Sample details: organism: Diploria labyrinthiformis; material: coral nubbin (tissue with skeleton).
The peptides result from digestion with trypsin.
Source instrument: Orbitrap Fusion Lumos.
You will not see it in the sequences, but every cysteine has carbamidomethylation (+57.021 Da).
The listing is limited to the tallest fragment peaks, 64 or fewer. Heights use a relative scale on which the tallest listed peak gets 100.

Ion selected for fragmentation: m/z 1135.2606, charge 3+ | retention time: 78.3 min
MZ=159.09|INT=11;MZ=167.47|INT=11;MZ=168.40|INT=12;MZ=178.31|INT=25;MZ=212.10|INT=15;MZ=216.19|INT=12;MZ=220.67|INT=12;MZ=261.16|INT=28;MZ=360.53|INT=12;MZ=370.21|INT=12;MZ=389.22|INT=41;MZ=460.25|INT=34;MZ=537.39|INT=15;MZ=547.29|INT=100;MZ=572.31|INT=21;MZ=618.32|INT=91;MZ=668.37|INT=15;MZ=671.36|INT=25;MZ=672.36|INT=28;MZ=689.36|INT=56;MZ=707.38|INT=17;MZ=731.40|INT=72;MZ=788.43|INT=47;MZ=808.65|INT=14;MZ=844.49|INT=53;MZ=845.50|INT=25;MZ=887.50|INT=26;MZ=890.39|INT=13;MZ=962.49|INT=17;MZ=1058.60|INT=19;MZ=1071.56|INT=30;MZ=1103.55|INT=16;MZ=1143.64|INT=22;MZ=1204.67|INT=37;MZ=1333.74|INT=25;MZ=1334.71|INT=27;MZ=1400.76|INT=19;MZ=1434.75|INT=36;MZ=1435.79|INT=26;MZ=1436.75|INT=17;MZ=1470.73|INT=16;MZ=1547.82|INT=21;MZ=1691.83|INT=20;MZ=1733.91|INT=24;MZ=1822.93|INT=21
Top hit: FGVTAAAAVVAGGAAAGAAVEEQTEFNVILASAGANK
Estimated confidence: probable, 90%
Modifications: none; Bonds covered: 14 of 36; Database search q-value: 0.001; Measured neutral mass: 3402.760 Da; Stretches of unproven order: F1-A6, A11-A14, A15-Q23, F26-V28, L30-S32, G34-A35, N36-K37
What each peak is: 547.29 [b6]; 618.32 [b7]; 731.40 [y8]; 689.36 [b8]; 844.49 [y9]; 788.43 [b9]; 389.22 [y4]; 1204.67 [y12]; 1434.75 [y14]; 460.25 [y5]; 261.16 [y2]; 887.50 [b10]; 671.36 [b8-H2O]; 1333.74 [y13]; 1143.64 [b14]